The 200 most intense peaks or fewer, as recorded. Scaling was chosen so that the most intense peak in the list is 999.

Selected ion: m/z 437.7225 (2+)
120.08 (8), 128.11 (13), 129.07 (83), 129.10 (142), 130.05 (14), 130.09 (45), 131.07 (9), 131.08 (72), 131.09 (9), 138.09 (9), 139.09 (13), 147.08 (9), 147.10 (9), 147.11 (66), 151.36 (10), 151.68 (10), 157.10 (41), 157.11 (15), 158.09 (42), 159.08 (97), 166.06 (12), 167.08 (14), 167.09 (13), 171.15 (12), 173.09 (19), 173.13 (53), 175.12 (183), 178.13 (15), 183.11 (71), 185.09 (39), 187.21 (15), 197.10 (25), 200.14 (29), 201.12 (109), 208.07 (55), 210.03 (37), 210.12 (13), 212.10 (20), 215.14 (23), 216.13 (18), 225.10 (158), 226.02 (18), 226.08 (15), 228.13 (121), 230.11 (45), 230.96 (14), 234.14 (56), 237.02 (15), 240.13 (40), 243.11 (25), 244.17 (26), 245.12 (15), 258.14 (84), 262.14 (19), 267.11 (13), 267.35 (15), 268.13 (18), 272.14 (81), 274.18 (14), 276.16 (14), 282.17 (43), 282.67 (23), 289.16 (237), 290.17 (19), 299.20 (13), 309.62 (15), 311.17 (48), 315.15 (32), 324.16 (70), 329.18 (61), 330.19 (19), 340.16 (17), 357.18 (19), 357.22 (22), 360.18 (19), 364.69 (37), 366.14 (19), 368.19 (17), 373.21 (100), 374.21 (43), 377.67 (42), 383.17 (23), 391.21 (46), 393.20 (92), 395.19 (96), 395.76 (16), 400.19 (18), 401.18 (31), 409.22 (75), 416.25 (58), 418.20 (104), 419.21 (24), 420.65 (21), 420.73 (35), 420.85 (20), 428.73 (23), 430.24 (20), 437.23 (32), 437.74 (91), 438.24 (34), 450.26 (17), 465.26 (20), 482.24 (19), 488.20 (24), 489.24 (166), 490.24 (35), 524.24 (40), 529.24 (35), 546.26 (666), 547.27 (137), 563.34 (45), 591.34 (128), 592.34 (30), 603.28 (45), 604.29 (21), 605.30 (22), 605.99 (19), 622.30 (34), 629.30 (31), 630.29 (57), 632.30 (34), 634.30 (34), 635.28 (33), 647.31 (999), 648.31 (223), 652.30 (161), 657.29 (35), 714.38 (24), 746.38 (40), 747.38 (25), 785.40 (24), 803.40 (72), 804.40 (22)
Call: AGVTGAENR [99%]
Modified residues: none; Calculated mass: 873.4304 Da; Share of listed intensity explained: 63%; Bonds covered: 8 of 8; Observed mass: 873.430 Da; Order taken from the database: none
Ion assignments: y6 647.31 | y5 546.26 | y2 289.16 | y6 M+1 648.31 | y1 175.12 | y4 489.24 | int(GV-CO) 129.10 | y5 M+1 547.27 | b3 228.13 | int(VT) 201.12 | y3 418.20 | int(TG) 159.08 | y8-H2O^2 393.20 | int(GVT) 258.14 | b2 129.07 | y2-NH3 272.14 | y8 803.40 | int(TG-CO) 131.08 | int(VT-H2O) 183.11 | y6^2 324.16 | b4 329.18 | y6-NH3 630.29 | int(VT-CO) 173.13 | b4-H2O 311.17 | int(TGA) 230.11 | y1-NH3 158.09 | int(GV) 157.10 | int(GVT-H2O) 240.13 | y7 746.38 | y7-H2O^2 364.69 | y5-NH3 529.24 | y6-H2O^2 315.15 | y3-NH3 401.18 | y6-H2O 629.30 | a3 200.14 | y7 M+1 747.38 | y3 M+1 419.21 | y8 M+1 804.40 | int(TGA-H2O) 212.10 | y2 M+1 290.17 | b4 M+1 330.19 | b5-H2O 368.19 | y1-H2O 157.11 | y4^2 245.12 | b3-H2O 210.12

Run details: The digesting enzyme was trypsin. Acquired on Q Exactive with HCD.